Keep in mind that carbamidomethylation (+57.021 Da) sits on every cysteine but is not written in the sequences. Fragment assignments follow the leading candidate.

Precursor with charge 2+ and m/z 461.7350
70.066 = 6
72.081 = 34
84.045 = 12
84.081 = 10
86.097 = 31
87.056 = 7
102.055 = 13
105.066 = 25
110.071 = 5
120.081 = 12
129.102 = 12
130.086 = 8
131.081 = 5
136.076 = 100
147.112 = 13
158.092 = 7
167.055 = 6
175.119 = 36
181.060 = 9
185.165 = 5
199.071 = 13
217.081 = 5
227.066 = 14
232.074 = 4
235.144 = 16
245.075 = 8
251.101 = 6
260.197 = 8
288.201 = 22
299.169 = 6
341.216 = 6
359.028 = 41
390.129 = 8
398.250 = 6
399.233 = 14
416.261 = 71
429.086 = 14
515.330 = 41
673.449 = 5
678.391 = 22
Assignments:
72.081,immonium V
84.045,immonium E-H2O
86.097,immonium L/I
102.055,a1
136.076,immonium Y
158.092,y1-NH3
175.119,y1
217.081,a2
227.066,b2-H2O
245.075,b2
288.201,y2
341.216,internal-VQL
390.129,b3-H2O
398.250,y3-H2O
399.233,y3-NH3
416.261,y3
515.330,y4
678.391,y5
Top hit: EDYVQLR
Probability: 0.99
Other candidates: n/a
Elemental formula: C40H63N11O14
Monoisotopic mass: 921.4556 Da
Precursor mass error: -0.2 ppm
Bonds covered: 5 of 6
Neutral mass: 921.455 Da

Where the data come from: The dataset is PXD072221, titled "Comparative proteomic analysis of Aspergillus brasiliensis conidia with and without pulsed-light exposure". Sample source (organism): Aspergillus brasiliensis CBS 101740. Conditions of this sample: strain: CBS 101740; material: conidia; treatment: untreated control; dose: 0 J/cm2. The protein sample was treated with trypsin for digestion. The mass spectrometer used for acquisition was Q Exactive HF.